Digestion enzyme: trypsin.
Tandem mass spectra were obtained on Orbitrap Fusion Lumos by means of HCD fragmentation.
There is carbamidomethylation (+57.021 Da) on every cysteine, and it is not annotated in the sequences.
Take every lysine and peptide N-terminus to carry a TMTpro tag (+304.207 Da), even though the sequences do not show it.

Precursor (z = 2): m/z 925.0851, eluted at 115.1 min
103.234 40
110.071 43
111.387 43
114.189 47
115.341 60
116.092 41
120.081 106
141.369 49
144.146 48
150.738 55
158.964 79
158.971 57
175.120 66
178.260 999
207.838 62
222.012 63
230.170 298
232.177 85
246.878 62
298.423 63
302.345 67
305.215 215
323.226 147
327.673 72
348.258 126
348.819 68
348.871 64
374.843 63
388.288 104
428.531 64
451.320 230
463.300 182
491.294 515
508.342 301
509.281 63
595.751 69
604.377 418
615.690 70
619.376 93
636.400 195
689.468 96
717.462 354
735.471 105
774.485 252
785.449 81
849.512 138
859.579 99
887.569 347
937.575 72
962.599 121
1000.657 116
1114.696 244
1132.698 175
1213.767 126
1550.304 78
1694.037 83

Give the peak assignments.
451.320 (y1 +K) | 508.342 (y2 +G) | 636.400 (y3 +Q) | 735.471 (y4 +V) | 849.512 (y5 +N) | 962.599 (y6 +L) | 1132.698 (y8 +GL) | 491.294 (b1 +W) | 604.377 (b2 +L) | 717.462 (b3 +L) | 774.485 (b4 +G) | 887.569 (b5 +L) | 1000.657 (b6 +L) | 1114.696 (b7 +N) | 1213.767 (b8 +V) | 619.376 (y3-NH3) | 463.300 (a1) | 689.468 (a3) | 859.579 (a5) | 305.215 (whole tag)

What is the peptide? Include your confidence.
WLLGLLNVQGK
Match probability: 99%

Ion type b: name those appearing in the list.
b1, b2, b3, b4, b5, b6, b7 and b8.